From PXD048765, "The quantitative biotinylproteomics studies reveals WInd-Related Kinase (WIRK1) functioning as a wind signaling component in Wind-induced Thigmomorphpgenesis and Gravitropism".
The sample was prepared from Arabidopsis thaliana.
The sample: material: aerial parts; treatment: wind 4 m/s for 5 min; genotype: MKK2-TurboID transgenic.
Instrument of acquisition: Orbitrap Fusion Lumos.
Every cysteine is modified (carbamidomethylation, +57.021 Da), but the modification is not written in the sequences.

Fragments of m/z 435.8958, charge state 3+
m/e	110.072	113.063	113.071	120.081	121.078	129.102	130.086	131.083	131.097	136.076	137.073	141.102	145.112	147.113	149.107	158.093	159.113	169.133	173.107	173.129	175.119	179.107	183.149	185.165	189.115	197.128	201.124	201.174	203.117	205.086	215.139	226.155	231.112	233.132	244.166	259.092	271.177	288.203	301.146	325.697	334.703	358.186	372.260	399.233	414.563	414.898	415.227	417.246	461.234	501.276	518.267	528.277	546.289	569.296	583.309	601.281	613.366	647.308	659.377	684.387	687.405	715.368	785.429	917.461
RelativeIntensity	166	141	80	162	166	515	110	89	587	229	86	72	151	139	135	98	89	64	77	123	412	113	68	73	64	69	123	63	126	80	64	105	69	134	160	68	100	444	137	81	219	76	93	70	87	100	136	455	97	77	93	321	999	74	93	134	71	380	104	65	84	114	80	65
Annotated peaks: y1 +R 175.119, y2 +L 288.203, y3 +E 417.246, y4 +E 546.289, y5 +I 659.377, y7 +EE 917.461, b4 518.267, b5 +E 647.308, y1-NH3 158.093, y2-NH3 271.177, y3-H2O 399.233, y4-H2O 528.277, b2-CH4SO 197.128, b5-CH4SO 583.309, a2 233.132, parent-CH4SO³⁺ 414.563, parent-CH4SO³⁺ 13C 414.898, parent-CH4SO³⁺ 13C2 415.227
Putative peptide: M[+15.9949]LKEEIEELR
Reliability: very high
Runners-up: none found
Chemical formula: C55H96N14O20S | Theoretical neutral mass: 1304.6646 Da | Share of listed intensity explained: 42%